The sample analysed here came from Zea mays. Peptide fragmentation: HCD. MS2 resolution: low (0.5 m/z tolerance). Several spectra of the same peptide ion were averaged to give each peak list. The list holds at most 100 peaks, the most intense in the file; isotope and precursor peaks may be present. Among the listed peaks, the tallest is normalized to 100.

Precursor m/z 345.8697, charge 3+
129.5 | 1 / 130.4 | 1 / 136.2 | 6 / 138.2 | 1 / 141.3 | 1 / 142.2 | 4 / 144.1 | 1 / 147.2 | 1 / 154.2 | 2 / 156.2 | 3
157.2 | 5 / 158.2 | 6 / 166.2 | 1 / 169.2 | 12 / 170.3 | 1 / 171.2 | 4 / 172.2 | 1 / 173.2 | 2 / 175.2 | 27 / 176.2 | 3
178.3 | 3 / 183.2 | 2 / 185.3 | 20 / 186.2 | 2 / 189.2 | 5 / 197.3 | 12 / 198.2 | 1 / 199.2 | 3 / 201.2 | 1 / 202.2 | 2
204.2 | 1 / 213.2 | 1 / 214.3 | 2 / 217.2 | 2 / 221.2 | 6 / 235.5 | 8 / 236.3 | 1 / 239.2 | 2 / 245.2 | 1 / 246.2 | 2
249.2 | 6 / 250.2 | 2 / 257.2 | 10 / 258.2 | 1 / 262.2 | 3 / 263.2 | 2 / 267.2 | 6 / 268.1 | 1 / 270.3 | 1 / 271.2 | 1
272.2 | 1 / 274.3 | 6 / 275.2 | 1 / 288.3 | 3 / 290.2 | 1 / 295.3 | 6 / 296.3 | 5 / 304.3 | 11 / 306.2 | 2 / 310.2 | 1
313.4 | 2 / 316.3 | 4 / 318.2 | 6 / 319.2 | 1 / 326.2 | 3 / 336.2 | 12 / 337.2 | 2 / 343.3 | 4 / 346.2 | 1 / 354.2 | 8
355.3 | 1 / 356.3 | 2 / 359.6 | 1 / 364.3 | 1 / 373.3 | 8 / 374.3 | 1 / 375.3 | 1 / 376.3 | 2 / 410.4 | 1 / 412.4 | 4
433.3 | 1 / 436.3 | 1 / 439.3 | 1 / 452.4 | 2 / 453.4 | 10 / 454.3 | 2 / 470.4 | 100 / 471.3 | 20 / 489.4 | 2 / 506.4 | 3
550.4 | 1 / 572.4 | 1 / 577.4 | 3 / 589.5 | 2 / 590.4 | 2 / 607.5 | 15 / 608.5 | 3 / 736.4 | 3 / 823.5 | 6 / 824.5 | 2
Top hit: VISEHPVVR
Estimated probability: 99%
Calculated monoisotopic mass: 1034.5873 Da
Annotation:
| m/z | ion |
|---|---|
| 175.2 | y_1 +R |
| 274.3 | y_2 +V |
| 373.3 | y_3 +V |
| 470.4 | y_4 +P |
| 235.5 | y_4^2 |
| 607.5 | y_5 +H |
| 304.3 | y_5^2 |
| 736.4 | y_6 +E |
| 823.5 | y_7 +S |
| 412.4 | y_7^2 |
| 157.2 | y_1-H2O |
| 158.2 | y_1-NH3 |
| 257.2 | y_2-NH3 |
| 453.4 | y_4-NH3 |
| 185.3 | a_2 |
| 374.3 | y_3 13C |
| 454.3 | y_4-NH3 13C |
| 471.3 | y_4 13C |
| 608.5 | y_5 13C |
| 824.5 | y_7 13C |